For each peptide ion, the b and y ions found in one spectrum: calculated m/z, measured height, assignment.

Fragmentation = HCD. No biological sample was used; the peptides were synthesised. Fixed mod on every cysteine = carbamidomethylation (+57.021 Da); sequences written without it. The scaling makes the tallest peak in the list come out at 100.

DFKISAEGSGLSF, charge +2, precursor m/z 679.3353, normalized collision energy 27
1192.584 / 5 b12; 1105.552 / 21 b11; 1095.568 / 4 y11; 992.468 / 27 b10; 967.473 / 2 y10; 935.447 / 4 b9;
854.389 / 2 y9; 848.415 / 3 b8; 791.393 / 9 b7; 767.357 / 3 y8; 696.320 / 4 y7; 662.351 / 5 b6;
621.822 / 1 y12 2+; 596.796 / 14 b12 2+; 591.314 / 8 b5; 567.277 / 6 y6; 553.280 / 4 b11 2+; 548.288 / 1 y11 2+;
510.256 / 2 y5; 504.282 / 15 b4; 496.738 / 5 b10 2+; 468.227 / 2 b9 2+; 424.711 / 2 b8 2+; 423.224 / 2 y4;
396.200 / 1 b7 2+; 391.198 / 6 b3; 366.202 / 3 y3; 263.103 / 4 b2; 253.118 / 100 y2; 166.086 / 39 y1

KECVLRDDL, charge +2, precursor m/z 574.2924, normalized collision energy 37
1019.483 / 100 y8; 890.440 / 98 y7; 730.409 / 26 y6; 631.341 / 25 y5; 518.257 / 23 y4; 508.745 / 9 b8 2+;
393.718 / 4 b6 2+; 258.145 / 5 b2; 132.102 / 3 y1

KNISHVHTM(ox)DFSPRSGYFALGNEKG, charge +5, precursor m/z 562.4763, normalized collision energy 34
1061.002 / 7 b18 2+; 987.468 / 20 b17 2+; 905.936 / 3 b16 2+; 816.448 / 4 b7; 741.870 / 6 y14 2+; 731.350 / 16 b19 3+;
707.671 / 24 b18 3+; 707.333 / 3 b12 2+; 698.354 / 29 y13 2+; 688.362 / 16 y7; 679.389 / 9 b6; 663.817 / 6 b11 2+;
658.648 / 55 b17 3+; 617.325 / 37 y6; 604.293 / 17 b16 3+; 590.282 / 17 b10 2+; 582.281 / 4 y16 3+; 580.320 / 3 b5;
532.769 / 5 b9 2+; 504.242 / 100 b13 3+; 504.241 / 100 y5; 459.251 / 8 b8 2+; 447.220 / 17 y4; 443.261 / 2 b4;
408.727 / 9 b7 2+; 393.857 / 6 b10 3+; 356.229 / 4 b3; 333.177 / 12 y3; 309.166 / 13 y6 2+; 224.114 / 2 y4 2+;
204.134 / 40 y2

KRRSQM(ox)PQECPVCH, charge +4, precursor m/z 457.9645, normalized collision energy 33
837.387 / 3 b13 2+; 801.302 / 3 y6; 672.259 / 6 y5; 659.311 / 4 b10 2+; 579.296 / 97 b9 2+; 514.775 / 73 b8 2+;
512.229 / 100 y4; 450.745 / 7 b7 2+; 415.176 / 20 y3; 402.219 / 41 b6 2+; 386.533 / 8 b9 3+; 343.519 / 13 b8 3+;
336.633 / 3 y5 2+; 328.701 / 5 b5 2+; 316.107 / 74 y2; 300.833 / 6 b7 3+; 268.482 / 8 b6 3+; 256.618 / 41 y4 2+;
156.077 / 86 y1

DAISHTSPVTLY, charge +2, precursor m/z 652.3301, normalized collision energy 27
1122.579 / 23 b11; 1117.589 / 2 y10; 1009.495 / 100 b10; 1004.505 / 5 y9; 908.447 / 81 b9; 809.379 / 4 b8;
712.326 / 56 b7; 625.294 / 18 b6; 592.334 / 12 y5; 561.793 / 10 b11 2+; 524.246 / 9 b5; 505.251 / 68 b10 2+;
495.281 / 3 y4; 454.727 / 13 b9 2+; 405.193 / 18 b8 2+; 396.213 / 16 y3; 387.187 / 1 b4; 300.155 / 9 b3;
295.165 / 89 y2; 187.071 / 10 b2; 182.081 / 74 y1

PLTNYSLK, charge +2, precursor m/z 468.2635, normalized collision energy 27
838.467 / 55 y7; 789.414 / 1 b7; 725.383 / 100 y6; 676.330 / 3 b6; 624.335 / 9 y5; 589.298 / 3 b5;
510.292 / 5 y4; 426.235 / 2 b4; 347.229 / 7 y3; 312.192 / 4 b3; 260.197 / 4 y2; 211.144 / 23 b2;
147.113 / 10 y1

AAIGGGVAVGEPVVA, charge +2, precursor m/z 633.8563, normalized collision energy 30
1078.589 / 31 b13; 979.521 / 8 b12; 882.468 / 100 b11; 753.425 / 12 b10; 741.414 / 5 y8; 696.404 / 45 b9;
670.377 / 2 y7; 597.336 / 36 b8; 571.309 / 2 y6; 526.298 / 28 b7; 514.287 / 1 y5; 427.230 / 5 b6;
385.245 / 34 y4; 370.208 / 3 b5; 313.187 / 5 b4; 256.166 / 9 b3; 189.123 / 82 y2; 143.081 / 4 b2

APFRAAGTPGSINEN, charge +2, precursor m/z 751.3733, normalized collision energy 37
1369.686 / 2 b14; 1333.650 / 2 y13; 1240.643 / 16 b13; 1186.581 / 1 y12; 1126.600 / 17 b12; 1013.516 / 58 b11;
926.484 / 25 b10; 869.463 / 2 b9; 772.410 / 100 b8; 730.337 / 27 y7; 685.347 / 3 b14 2+; 671.362 / 24 b7;
620.825 / 1 b13 2+; 614.341 / 22 b6; 543.304 / 12 b5; 507.262 / 9 b11 2+; 472.267 / 31 b4; 463.746 / 8 b10 2+;
435.235 / 1 b9 2+; 386.709 / 4 b8 2+; 376.146 / 20 y3; 316.166 / 3 b3; 262.103 / 15 y2; 169.097 / 9 b2;
133.061 / 25 y1

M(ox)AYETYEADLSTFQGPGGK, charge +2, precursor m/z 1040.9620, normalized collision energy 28
1469.691 / 29 y14; 1306.627 / 49 y13; 1177.585 / 100 y12; 1106.548 / 61 y11; 991.521 / 47 y10; 878.437 / 87 y9;
791.405 / 28 y8; 690.357 / 18 y7; 612.233 / 27 b5; 543.289 / 30 y6; 511.186 / 19 b4; 415.230 / 78 y5;
382.143 / 84 b3; 358.208 / 28 y4; 219.080 / 48 b2